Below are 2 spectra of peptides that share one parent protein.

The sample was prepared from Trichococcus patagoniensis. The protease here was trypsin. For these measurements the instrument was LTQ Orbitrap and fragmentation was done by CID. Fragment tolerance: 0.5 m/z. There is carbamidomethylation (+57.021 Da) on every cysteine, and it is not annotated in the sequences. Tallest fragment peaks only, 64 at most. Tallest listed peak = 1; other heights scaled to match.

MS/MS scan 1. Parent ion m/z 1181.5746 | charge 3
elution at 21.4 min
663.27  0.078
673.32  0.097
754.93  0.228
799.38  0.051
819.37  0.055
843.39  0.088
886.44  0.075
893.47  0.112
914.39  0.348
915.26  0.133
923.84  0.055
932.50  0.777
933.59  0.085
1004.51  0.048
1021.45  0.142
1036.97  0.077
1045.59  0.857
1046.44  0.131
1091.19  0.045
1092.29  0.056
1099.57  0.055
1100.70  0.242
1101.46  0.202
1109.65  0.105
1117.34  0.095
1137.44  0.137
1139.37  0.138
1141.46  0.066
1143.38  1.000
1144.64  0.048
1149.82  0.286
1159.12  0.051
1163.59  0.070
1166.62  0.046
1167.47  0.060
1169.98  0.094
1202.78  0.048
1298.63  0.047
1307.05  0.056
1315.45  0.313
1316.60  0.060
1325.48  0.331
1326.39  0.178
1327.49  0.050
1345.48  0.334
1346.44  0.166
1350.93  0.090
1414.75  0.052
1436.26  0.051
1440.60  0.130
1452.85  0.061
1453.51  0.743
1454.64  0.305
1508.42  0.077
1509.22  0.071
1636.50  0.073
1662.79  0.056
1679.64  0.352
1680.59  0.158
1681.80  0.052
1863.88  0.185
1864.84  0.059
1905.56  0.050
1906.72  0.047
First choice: DTNVREQAPQSVQPEPEEYPVKQTENNYPR
Estimated confidence: 99%
Assignments:
ion	m/z
y29+++	1143.38
y17++	1045.59
y15++	932.50
b13	1453.51
b15	1679.64
b8	914.39
y11	1345.48
b12 or b23++	1325.48
y22++	1315.45
b13 M+1	1454.64
y18-H2O++	1100.70
y12++	754.93
y15	1863.88
y11 M+1	1346.44
b15 M+1	1680.59
y8	1021.45
b10	1139.37
b8 M+1	915.26
b25++	1440.60
y7	893.47
y18++ or y28+++	1109.65
y11++	673.32
y23++	1350.93
b7	843.39
y5	663.27
a8	886.44
b28++	1636.50
y15 M+1	1864.84
b19++	1099.57
y13++	819.37
y24++	1414.75
y19++	1159.12
y20++	1202.78

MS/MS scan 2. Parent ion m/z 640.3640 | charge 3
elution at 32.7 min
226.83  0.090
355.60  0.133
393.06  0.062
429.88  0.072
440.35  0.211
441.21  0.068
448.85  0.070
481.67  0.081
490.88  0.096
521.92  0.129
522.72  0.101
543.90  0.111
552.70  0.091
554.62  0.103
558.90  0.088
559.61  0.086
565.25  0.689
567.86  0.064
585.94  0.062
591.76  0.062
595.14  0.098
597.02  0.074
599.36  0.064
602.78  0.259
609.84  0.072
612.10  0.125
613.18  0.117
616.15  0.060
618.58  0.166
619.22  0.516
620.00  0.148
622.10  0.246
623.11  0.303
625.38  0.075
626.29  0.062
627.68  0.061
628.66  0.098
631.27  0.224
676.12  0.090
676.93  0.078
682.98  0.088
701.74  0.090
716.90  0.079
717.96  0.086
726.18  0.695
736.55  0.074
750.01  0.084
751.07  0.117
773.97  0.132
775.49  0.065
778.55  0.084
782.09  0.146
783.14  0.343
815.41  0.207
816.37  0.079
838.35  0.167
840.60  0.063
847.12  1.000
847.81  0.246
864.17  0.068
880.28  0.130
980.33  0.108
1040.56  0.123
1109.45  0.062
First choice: LLEIVDKKTPM[Oxidation]LEAFR
Estimated confidence: 99%
Assignments:
ion	m/z
y14++	847.12
y12++	726.18
y14+++	565.25
y10++	619.22
y15+++	602.78
y6	782.09
y4 or y13+++	521.92
b9	1040.56
y8	980.33
y9++	554.62
y8++	490.88
b2	226.83
y11++	676.12
b6	682.98
y8-H2O++	481.67
y3	393.06

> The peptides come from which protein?
Cell division protein FtsZ (ftsZ, A0A2T5IR51).

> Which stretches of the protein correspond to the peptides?
LLEIVDKKTPMLEAFR (170-185), DTNVREQAPQSVQPEPEEYPVKQTENNYPR (374-403).

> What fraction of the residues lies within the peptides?
The peptides cover 46 of the 429 residues, i.e. 11%.